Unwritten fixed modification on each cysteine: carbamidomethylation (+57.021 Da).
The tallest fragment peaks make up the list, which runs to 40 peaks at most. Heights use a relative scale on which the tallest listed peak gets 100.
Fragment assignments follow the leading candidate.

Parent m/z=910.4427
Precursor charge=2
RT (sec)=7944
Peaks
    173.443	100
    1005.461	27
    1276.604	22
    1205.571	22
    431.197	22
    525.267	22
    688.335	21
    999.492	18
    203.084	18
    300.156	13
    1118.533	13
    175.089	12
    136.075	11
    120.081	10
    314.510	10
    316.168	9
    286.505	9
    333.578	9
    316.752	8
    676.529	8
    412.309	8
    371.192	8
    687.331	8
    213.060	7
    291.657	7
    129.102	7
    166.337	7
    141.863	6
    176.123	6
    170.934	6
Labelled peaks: 525.267 -> y4, 688.335 -> y5 +Y, 1005.461 -> y8 +STE, 1118.533 -> y9 +L, 1205.571 -> y10 +S, 1276.604 -> y11 +A, 203.084 -> b2 +MA, 316.168 -> b3 +L, 431.197 -> b4 +D, 129.102 -> y1-H2O, 175.089 -> a2, 300.156 -> int. ALD, 136.075 -> Imm-Y
Candidate peptides:
#1 MALDLASLSTEYSQYK | 99%
PTMs: none; Formula: C80H126N18O28S; Calculated mass: 1818.8710 Da; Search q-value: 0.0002; Measured neutral mass: 1818.871 Da

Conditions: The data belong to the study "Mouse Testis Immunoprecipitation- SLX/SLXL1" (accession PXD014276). Sampled organism(s): Mus musculus. Recorded for this sample: material: testis lysate; treatment: SLX/SLXL1 antibody immunoprecipitation. Digestion of the proteins employed trypsin. How were the ions fragmented? By HCD.